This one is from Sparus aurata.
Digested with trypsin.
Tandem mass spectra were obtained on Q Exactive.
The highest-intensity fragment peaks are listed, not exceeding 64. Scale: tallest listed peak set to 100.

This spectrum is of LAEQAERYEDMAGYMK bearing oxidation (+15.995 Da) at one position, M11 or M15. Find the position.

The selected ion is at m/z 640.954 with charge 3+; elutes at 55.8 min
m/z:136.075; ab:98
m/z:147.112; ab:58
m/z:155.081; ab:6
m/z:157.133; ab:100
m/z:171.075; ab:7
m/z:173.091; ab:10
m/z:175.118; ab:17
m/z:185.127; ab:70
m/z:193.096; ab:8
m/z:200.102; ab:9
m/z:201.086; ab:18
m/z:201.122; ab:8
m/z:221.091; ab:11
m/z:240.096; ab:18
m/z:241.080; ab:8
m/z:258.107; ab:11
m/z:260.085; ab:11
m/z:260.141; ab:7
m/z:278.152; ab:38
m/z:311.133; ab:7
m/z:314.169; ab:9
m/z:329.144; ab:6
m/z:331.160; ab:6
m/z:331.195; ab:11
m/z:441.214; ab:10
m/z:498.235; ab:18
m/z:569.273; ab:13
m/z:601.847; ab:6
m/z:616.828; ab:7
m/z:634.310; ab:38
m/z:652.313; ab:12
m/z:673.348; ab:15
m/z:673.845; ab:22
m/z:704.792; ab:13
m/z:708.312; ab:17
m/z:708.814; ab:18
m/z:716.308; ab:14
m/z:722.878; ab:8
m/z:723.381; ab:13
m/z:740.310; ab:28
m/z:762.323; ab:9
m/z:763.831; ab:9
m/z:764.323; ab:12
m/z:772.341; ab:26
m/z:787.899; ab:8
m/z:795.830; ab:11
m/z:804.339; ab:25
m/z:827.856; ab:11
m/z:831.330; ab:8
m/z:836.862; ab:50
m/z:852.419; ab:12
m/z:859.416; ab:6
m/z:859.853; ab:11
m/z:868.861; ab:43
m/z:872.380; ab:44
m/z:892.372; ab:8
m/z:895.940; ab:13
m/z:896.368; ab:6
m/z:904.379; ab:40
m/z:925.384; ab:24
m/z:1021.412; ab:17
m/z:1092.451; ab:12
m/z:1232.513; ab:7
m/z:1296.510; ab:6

M11 is the modified position, so the peptide reads LAEQAERYEDM(ox)AGYMK. The ions y2 at 278.152, y4 at 498.235 and y5 at 569.273 fit M11 and not M15.

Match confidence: 0.99
Fragment annotation:
136.075  Y immonium
147.112  y1
157.133  a2
173.091  internal-AE-CO
185.127  b2
193.096  internal-GY-CO
200.102  internal-QA
201.086  internal-AE
221.091  internal-GY
240.096  internal-EQ-H2O
258.107  internal-EQ
260.141  y2-H2O
278.152  y2
311.133  internal-AEQ-H2O
314.169  b3
329.144  internal-AEQ
441.214  y3
498.235  y4
569.273  y5
704.792  y11^2+
708.312  y12-CH4SO^2+
708.814  y12-CH4SO^2+ isotope
716.308  y6
740.310  y12^2+
772.341  y13-CH4SO^2+
795.830  y13-NH3^2+
804.339  y13^2+
831.330  y7
836.862  y14-CH4SO^2+
859.853  y14-H2O^2+
868.861  y14^2+
872.380  y15-CH4SO^2+
904.379  y15^2+